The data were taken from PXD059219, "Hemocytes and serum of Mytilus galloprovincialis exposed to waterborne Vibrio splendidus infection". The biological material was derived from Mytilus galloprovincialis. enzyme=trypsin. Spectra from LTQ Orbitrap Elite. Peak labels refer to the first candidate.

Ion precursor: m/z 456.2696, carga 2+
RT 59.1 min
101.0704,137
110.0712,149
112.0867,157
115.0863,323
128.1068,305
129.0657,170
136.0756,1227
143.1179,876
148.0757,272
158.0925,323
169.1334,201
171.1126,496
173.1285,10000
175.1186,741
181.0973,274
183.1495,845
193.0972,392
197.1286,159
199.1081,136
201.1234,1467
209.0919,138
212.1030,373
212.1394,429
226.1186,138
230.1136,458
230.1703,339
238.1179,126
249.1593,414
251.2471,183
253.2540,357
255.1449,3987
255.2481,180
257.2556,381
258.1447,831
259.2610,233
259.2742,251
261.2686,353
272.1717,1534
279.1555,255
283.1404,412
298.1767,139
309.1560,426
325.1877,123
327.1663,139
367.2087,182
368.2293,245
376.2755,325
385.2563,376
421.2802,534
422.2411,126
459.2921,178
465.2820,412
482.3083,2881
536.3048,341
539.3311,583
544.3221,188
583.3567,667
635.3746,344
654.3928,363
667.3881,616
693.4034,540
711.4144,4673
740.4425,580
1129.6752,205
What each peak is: y1 at 175.1186 | y2 at 272.1717 | y3 at 385.2563 | y4 at 482.3083 | y5 at 583.3567 | y6 at 654.3928 | y7 at 711.4144 | b2 at 201.1234 | b3 at 258.1447 | y1-NH3 at 158.0925 | y2-NH3 at 255.1449 | y3-NH3 at 368.2293 | y4-NH3 at 465.2820 | y7-H2O at 693.4034 | a2 at 173.1285 | int GA-CO at 101.0704 | int GA at 129.0657 | int LG-CO at 143.1179 | int LG at 171.1126 | int TP-H2O at 181.0973 | int TP at 199.1081 | int GAT-H2O at 212.1030 | int GAT at 230.1136 | int GATP at 327.1663 | immonium R-NH3 at 112.0867
Top hit: SLGATPLPR (confidence 0.99)
Modifications: none
Molecular formula: C40H70N12O12
Bond coverage: 7 of 8
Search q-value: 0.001